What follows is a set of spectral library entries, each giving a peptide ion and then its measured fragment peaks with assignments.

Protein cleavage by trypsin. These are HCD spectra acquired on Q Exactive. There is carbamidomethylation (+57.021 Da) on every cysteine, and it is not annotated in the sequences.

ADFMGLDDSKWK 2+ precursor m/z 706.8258
120.073, 7
120.081, 100 immonium F
129.103, 33 y1-H2O+
130.086, 13 y1-NH3+
136.076, 51
147.112, 22 y1+
158.093, 5
171.076, 5
171.112, 5 int GL
171.148, 5
173.128, 8
175.119, 11
181.098, 13
185.129, 7
186.124, 8
187.071, 9 b2+
189.087, 10
197.130, 6
201.124, 9
203.118, 8
207.112, 4
214.120, 6
215.139, 6
216.135, 9 int SK
217.082, 10
235.107, 8
246.182, 5
254.150, 9
257.651, 4
279.117, 5 int FM
301.115, 5
301.152, 5
333.193, 14 y2+
334.141, 22 b3+
336.139, 6 int FMG
403.229, 5
470.491, 5
517.329, 7
548.324, 5 y4+
663.347, 7 y5+
758.482, 9
775.362, 12
778.371, 8 y6+
906.414, 6
948.479, 33 y8+
955.472, 6
1077.524, 6
1079.536, 7
1080.509, 6
Assignment confidence: confident

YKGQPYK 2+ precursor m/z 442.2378
120.081, 2
127.087, 2
129.066, 1
129.103, 100 y1-H2O+
130.087, 13 y1-NH3+
136.076, 56 immonium Y
142.123, 3
147.044, 3
147.113, 18 y1+
155.082, 1
169.061, 2
171.150, 1
175.120, 2
186.088, 6 int GQ
186.125, 1 int KG
187.144, 6
195.114, 1
200.140, 2
209.091, 1
212.141, 1
215.138, 2
221.085, 2
230.115, 2
233.129, 17 int PY-CO
239.095, 5
247.144, 6
252.136, 1
261.124, 10 int PY
269.161, 1
275.139, 4 b2-NH3+
279.136, 2
283.141, 3 int GQP
284.173, 2
292.166, 7 b2+
297.156, 2
310.176, 10 y2+
311.175, 2
314.183, 3 int KGQ
325.153, 2
341.192, 2
342.179, 2
349.188, 1 b3+
352.194, 4 y6-NH3++
360.705, 5 y6++
366.216, 1
389.221, 4 y3-H2O+
401.185, 1
407.229, 54 y3+
411.236, 1 int KGQP
418.213, 1
460.223, 2 b4-NH3+
477.246, 4 b4+
517.280, 1 y4-H2O+
518.262, 3 y4-NH3+
541.312, 4
557.275, 1 b5-NH3+
574.299, 3 b5+
575.285, 2 y5-NH3+
592.309, 30 y5+
651.357, 2
652.341, 3
669.371, 1
720.405, 12 y6+
770.417, 4
Assignment confidence: confident

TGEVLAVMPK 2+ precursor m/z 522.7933
120.081, 34
127.087, 5
129.066, 6
129.103, 67 y1-H2O+
130.066, 7
130.087, 26 y1-NH3+
131.082, 23 a2+
136.076, 23
141.067, 7 b2-H2O+
143.118, 11 int AV-CO
147.113, 39 y1+
155.082, 5
157.134, 9 int LA-CO
159.077, 59 b2+
159.091, 6
159.113, 10
165.066, 5
169.134, 7
171.076, 5
171.113, 6 int AV
173.129, 24
175.119, 12
178.051, 5
183.113, 12
185.129, 14 int LA
185.165, 8 int VL-CO
187.072, 18 int GE
187.145, 13
197.129, 5
199.072, 5
201.124, 16 int EV-CO
204.135, 5
213.160, 7 int VL
215.140, 5
226.120, 5
226.156, 18 y2-H2O+
229.119, 10 int EV
240.098, 8
240.136, 5
244.166, 100 y2+
258.145, 7
270.109, 10 b3-H2O+
284.197, 32 int VLA
286.140, 9 int GEV
288.120, 43 b3+
289.119, 6
310.177, 8
324.193, 7
337.126, 10
347.230, 7
359.195, 5 a4+
369.176, 8 b4-H2O+
375.207, 27 y3+
383.263, 9
387.192, 5 b4+
474.276, 15 y4+
543.345, 8
545.309, 20 y5+
658.397, 34 y6+
661.361, 5
757.464, 11 y7+
886.511, 6 y8+
944.523, 5
999.579, 5
Assignment confidence: confident

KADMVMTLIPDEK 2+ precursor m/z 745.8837
120.081, 5
129.103, 58 y1-H2O+
130.087, 11 y1-NH3+
136.076, 12
147.113, 14 y1+
155.118, 3
172.145, 3 a2+
175.119, 3
182.129, 3 b2-H2O+
183.113, 4 b2-NH3+
183.150, 6
185.092, 4 int PD-CO
200.139, 7 b2+
213.087, 16 int PD
215.121, 2
215.139, 4 int TL
219.080, 3 int DM-CO
240.134, 10
247.075, 4 int DM
249.160, 7
258.145, 39 y2-H2O+
269.160, 3
276.156, 43 y2+
297.156, 6 b3-H2O+
298.141, 4 b3-NH3+
315.168, 9 b3+
318.112, 3 int ADM
328.169, 8 int MTL-H2O
342.130, 21 int PDE
346.143, 6 int DMV
346.182, 5 int MTL
360.141, 4
370.208, 6
373.171, 4 y3-H2O+
391.183, 10 y3+
417.180, 4 int ADMV
427.234, 3
446.208, 4 b4+
469.276, 4
470.225, 12 y4-H2O+
488.236, 100 y4+
517.285, 7 a5+
545.275, 10 b5+
583.306, 3 y5-H2O+
601.320, 11 y5+
637.306, 3
673.309, 5
676.318, 5 b6+
691.311, 3
714.407, 4 y6+
759.349, 3 b7-H2O+
777.369, 6 b7+
815.455, 7 y7+
862.447, 2
872.435, 6 b8-H2O+
890.448, 13 b8+
946.492, 10 y8+
955.485, 3
985.522, 4 b9-H2O+
1003.531, 14 b9+
1045.561, 5 y9+
1084.531, 3
1099.556, 3
1213.575, 3
Assignment confidence: confident